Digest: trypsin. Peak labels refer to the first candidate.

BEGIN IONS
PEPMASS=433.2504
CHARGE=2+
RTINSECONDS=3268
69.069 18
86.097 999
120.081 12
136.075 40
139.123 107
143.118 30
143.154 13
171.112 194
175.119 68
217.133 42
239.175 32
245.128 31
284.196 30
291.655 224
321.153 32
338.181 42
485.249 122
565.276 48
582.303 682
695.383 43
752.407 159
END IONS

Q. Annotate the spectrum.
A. y1 = 175.119, y2 = 338.181, y3 = 485.249, y4 = 582.303, y4^2+ = 291.655, y5 = 695.383, y6 = 752.407, b2 = 171.112, b3 = 284.196, y2-NH3 = 321.153, y4-NH3 = 565.276, a2 = 143.118, PF-CO internal = 217.133, PF internal = 245.128, L/I immonium = 86.097, F immonium = 120.081, Y immonium = 136.075

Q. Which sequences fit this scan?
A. IGLPFYR
Est. probability: 99%

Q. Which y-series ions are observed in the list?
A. y1, y2, y3, y4, y5 and y6.

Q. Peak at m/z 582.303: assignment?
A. The signal at m/z 582.303 is annotated y4: the last 4 residues (PFYR), charge 1+.

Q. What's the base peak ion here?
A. The identity of the m/z 86.097 peak is L/I immonium: the immonium ion of leucine or isoleucine.

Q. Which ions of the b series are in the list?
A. b2 and b3.